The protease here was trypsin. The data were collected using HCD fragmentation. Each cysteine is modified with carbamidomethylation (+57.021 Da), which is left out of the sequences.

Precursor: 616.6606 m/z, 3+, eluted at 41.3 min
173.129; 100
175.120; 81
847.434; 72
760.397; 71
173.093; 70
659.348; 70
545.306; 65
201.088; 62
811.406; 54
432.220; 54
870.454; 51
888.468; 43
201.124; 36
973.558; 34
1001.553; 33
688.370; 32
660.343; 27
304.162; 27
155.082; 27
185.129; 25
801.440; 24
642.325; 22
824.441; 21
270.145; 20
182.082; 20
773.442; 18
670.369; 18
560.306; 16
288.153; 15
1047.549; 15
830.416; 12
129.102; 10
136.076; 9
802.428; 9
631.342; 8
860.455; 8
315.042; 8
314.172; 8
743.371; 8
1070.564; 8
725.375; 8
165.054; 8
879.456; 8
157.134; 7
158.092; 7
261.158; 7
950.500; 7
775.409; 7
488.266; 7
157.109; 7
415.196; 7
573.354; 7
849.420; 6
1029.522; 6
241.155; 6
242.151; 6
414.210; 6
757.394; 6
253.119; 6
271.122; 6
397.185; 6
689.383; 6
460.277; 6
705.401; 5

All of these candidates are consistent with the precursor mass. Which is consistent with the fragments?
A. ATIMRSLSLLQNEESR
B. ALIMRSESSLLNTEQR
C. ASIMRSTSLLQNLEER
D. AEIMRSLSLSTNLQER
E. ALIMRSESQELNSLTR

AEIMRSLSLSTNLQER, candidate D. The number of matched b and y ions is 6 for A, 7 for B, 3 for C, 14 for D and 5 for E.

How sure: 99%
Identified fragments: y1-H2O at 157.109, y1-NH3 at 158.092, a2 at 173.093, int(SL-CO) at 173.129, y1 at 175.120, b2 at 201.088, int(SL) at 201.124, int(LQ) at 242.151, y2 at 304.162, b3 at 314.172, y3-H2O at 414.210, y3-NH3 at 415.196, y3 at 432.220, int(IMRS) at 488.266, y4 at 545.306, y5-NH3 at 642.325, y5 at 659.348, y6-NH3 at 743.371, y6 at 760.397, b7 at 801.440, y14++ at 824.441, y7-NH3 at 830.416, y7 at 847.434, b8-H2O at 870.454, b8 at 888.468, a9 at 973.558, b9 at 1001.553, y9-H2O at 1029.522, y9 at 1047.549, b10-H2O at 1070.564